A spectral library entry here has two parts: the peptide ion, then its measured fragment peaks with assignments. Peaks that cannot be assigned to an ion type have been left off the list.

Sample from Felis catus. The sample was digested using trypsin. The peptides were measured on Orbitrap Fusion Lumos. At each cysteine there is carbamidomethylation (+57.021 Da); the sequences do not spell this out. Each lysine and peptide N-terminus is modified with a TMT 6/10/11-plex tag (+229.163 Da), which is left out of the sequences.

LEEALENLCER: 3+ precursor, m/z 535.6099
102.055 : 173 [immonium E]
175.118 : 155 [y1]
230.169 : 440 [tag ion]
464.191 : 264 [y3]
472.295 : 170 [b2]
577.274 : 153 [y4]
601.337 : 552 [b3]
672.374 : 1000 [b4]
691.316 : 492 [y5]
785.455 : 373 [b5]
820.357 : 380 [y6]
ID confidence: 99%

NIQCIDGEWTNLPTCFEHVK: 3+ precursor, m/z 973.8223
110.071 : 115 [immonium H]
120.080 : 213 [immonium F]
159.091 : 654 [immonium W]
230.169 : 523 [tag ion]
306.704 : 122 [y3^2]
344.212 : 161 [b1]
376.275 : 682 [y1]
457.296 : 212 [b2]
475.343 : 420 [y2]
524.776 : 116 [y6^2]
585.354 : 326 [b3]
612.402 : 394 [y3]
623.826 : 394 [y8^2]
680.365 : 110 [y9^2]
741.443 : 220 [y4]
745.384 : 324 [b4]
772.303 : 112 [internal PTCFEH]
858.466 : 350 [b5]
888.511 : 161 [y5]
1030.515 : 198 [b7]
1048.542 : 141 [y6]
1131.565 : 228 [a8]
1149.583 : 131 [y7]
1159.558 : 1000 [b8]
1246.641 : 963 [y8]
1560.722 : 138 [b11]
ID confidence: 99%

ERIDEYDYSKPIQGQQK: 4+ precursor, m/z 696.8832
136.075 : 131 [immonium Y]
230.169 : 704 [tag ion]
372.214 : 994 [b4^2]
376.274 : 385 [y1]
436.735 : 144 [b5^2]
504.332 : 238 [y2]
514.307 : 172 [y7^2]
575.779 : 1000 [b7^2]
586.639 : 320 [b10^3]
618.989 : 144 [b11^3]
656.683 : 388 [b12^3]
689.410 : 567 [y4]
692.623 : 472 [prec-NH3^4]
692.876 : 157 [prec-NH3^4 iso1]
699.372 : 149 [b13^3]
700.830 : 135 [b9^2]
726.396 : 138 [b4-NH3]
736.450 : 220 [y9^2]
800.444 : 160 [y5-NH3]
817.468 : 342 [y5]
855.437 : 128 [b5-NH3]
875.496 : 153 [y11^2]
879.453 : 421 [b10^2]
1021.544 : 387 [y13^2]
1027.600 : 372 [y7]
1150.552 : 188 [b7]
ID confidence: 99%

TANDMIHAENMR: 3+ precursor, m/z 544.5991
104.052 : 130 [immonium M]
110.071 : 375 [immonium H]
175.118 : 83 [y1]
181.107 : 25 [internal HA-CO]
209.102 : 65 [internal HA]
230.169 : 63 [tag ion]
331.216 : 40 [b1]
370.168 : 25 [y6-H2O^2]
379.172 : 487 [y6^2]
402.253 : 47 [b2]
420.201 : 94 [y3]
435.714 : 39 [y7^2]
506.756 : 51 [b7^2]
516.296 : 88 [b3]
542.274 : 23 [b8^2]
549.242 : 195 [y4]
606.795 : 23 [b9^2]
620.279 : 704 [y5]
631.322 : 1000 [b4]
663.816 : 37 [b10^2]
734.368 : 52 [a5]
740.312 : 46 [y6-NH3]
757.337 : 695 [y6]
762.362 : 651 [b5]
847.451 : 99 [a6]
870.420 : 120 [y7]
875.445 : 325 [b6]
ID confidence: 99%